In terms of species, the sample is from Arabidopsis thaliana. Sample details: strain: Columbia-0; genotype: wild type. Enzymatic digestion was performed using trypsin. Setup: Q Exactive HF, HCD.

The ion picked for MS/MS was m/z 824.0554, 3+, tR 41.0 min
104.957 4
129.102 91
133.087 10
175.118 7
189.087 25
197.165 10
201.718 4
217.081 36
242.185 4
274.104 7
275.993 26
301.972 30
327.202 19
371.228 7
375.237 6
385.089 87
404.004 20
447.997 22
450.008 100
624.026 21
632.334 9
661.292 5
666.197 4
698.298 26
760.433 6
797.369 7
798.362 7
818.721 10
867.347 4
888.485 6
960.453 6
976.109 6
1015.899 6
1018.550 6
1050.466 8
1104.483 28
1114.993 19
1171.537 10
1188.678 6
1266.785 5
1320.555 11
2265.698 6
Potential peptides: {"KIESSTYEEQEEEQKQESLR": 0.90}
Mods: none | Molecular formula: C102H164N28O43 | Mass error: -2.6 ppm | Cleavages seen: 8 of 19 | Observed mass: 2469.144 Da
Fragment ions: 175.118: y1, 242.185: b2, 371.228: b3, 375.237: y3, 632.334: y5, 760.433: y6, 888.485: y7, 1050.466: y17^2, 1114.993: y18^2, 1171.537: y19^2